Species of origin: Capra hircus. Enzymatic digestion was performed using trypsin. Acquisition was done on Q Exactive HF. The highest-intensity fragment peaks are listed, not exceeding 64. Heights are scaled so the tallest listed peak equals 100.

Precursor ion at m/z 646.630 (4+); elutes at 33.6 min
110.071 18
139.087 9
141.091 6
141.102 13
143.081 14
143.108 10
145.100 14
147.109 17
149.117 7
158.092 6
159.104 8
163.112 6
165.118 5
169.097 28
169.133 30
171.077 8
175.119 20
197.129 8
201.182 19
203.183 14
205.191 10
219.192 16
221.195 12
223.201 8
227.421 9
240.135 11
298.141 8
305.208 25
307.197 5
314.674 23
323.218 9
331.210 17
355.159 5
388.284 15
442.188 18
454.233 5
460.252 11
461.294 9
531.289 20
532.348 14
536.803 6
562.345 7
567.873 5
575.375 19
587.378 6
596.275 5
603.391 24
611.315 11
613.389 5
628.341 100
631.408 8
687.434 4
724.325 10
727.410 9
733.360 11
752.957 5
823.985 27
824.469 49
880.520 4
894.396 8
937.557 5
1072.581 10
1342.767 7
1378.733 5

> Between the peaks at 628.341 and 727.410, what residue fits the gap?
Difference 99.069, in line with valine (V) (residue mass 99.068).

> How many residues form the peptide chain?
20 amino acid residues.

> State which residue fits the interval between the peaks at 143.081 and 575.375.
Gap 432.294: lysine (K) with an iTRAQ 8-plex tag, residue mass 432.300.

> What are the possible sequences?
1. AAK[+304.2054]PTK[+304.2054]PAASDLPVPAEGVR (0.99)

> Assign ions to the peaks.
y1: 175.119
y3: 331.210
y4: 460.252
y5: 531.289
y6: 628.341
y6^2+: 314.674
y7: 727.410
y8: 824.469
y9: 937.557
y14: 1378.733
b2: 143.081
b3: 575.375
b6^2+: 603.391
b8^2+: 687.434
b11^2+: 823.985
b12^2+: 880.520
y1-17: 158.092
y6-17: 611.315
int(PA-28): 141.102
int(PA): 169.097
int(PV-28): 169.133
int(PV): 197.129
int(PAA): 240.135
int(PAE): 298.141
int(PAEG): 355.159
int(K[+304.2054]PT): 631.408

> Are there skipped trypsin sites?
No missed sites.

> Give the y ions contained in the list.
y1, y3, y4, y5, y6, y7, y8, y9 and y14.